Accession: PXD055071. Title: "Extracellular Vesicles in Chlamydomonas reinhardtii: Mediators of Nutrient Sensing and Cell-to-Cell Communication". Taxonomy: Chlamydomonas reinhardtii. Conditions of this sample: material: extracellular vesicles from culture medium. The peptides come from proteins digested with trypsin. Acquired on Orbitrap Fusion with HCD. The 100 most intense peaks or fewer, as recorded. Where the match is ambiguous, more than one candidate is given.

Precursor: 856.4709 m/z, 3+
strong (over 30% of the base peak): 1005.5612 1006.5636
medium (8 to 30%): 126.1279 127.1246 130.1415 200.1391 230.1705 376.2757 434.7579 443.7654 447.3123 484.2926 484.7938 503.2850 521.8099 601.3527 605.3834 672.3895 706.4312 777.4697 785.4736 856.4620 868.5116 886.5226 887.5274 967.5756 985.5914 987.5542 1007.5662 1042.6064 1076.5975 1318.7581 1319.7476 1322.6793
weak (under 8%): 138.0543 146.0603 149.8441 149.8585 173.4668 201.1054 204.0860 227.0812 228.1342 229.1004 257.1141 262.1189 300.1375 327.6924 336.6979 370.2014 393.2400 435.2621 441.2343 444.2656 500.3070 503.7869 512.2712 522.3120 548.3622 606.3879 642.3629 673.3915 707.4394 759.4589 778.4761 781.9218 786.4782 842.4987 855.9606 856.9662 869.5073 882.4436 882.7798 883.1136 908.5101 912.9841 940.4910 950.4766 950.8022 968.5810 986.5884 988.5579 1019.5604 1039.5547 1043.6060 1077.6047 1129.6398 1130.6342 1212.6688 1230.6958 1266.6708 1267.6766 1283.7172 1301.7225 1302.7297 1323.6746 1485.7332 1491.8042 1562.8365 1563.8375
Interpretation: (+229.16)-AAQTALTVGSTAW(+3.99)APMATGTAK(+229.16)
Conf.: 90%
Mods: a TMT 6/10/11-plex tag on the N-terminus, oxidation to kynurenine on W13 and a TMT 6/10/11-plex tag on K22
Chemical formula: C106[13C]8H189N27[15N]2O35S
Explained intensity: 69%
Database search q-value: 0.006
Fragment matches:
mz,ion
126.1279,tag reporter
127.1246,tag reporter
130.1415,tag reporter
201.1054,int. PM-CO
229.1004,int. PM
230.1705,intact tag
262.1189,int. AW(+3.99)
300.1375,int. APM
376.2757,y1+
447.3123,y2+
500.3070,b3+
503.2850,y8++
503.7869,y8++ iso1
548.3622,y3+
601.3527,b4+
605.3834,y4+
606.3879,y4+ iso1
672.3895,b5+
673.3915,b5+ iso1
706.4312,y5+
707.4394,y5+ iso1
759.4589,y6-H2O+
777.4697,y6+
778.4761,y6+ iso1
785.4736,b6+
786.4782,b6+ iso1
868.5116,b7-H2O+
869.5073,b7-H2O+ iso1
886.5226,b7+
887.5274,b7+ iso1
908.5101,y7+
967.5756,b8-H2O+
968.5810,b8-H2O+ iso1
985.5914,b8+
986.5884,b8+ iso1
987.5542,y8-H2O+
988.5579,y8-H2O+ iso1
1005.5612,y8+
1006.5636,y8+ iso1
1007.5662,y8+ iso2
1042.6064,b9+
1043.6060,b9+ iso1
1076.5975,y9+
1077.6047,y9+ iso1
1129.6398,b10+
1130.6342,b10+ iso1
1230.6958,b11+
1266.6708,y10+
1267.6766,y10+ iso1
1283.7172,b12-H2O+
1301.7225,b12+
1302.7297,b12+ iso1
1491.8042,b13+
1562.8365,b14+
1563.8375,b14+ iso1